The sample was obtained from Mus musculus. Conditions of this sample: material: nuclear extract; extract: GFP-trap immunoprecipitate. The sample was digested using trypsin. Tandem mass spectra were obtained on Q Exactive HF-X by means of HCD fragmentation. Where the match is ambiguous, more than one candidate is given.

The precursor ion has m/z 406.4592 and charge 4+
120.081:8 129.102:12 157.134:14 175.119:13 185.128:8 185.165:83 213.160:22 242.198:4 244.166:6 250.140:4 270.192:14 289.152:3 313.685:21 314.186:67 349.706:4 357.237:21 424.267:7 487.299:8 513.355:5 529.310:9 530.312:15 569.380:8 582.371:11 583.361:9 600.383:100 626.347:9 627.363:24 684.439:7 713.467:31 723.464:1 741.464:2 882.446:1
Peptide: RIPGSTEAFSHQHR
Confidence in the match: highly likely
PTMs: none | Calculated monoisotopic mass: 1621.8073 Da | Precursor mass error: +0.2 ppm | Intensity explained: 9% | Bond coverage: 4 of 13 | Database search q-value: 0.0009 | From protein: Paired amphipathic helix protein Sin3a (Sin3a, Q60520) | Precursor neutral mass: 1621.808 Da
Annotated peaks:
immonium F 120.08
y1 175.12
a2 242.20
b2 270.19
y4^2 289.15
b4 424.27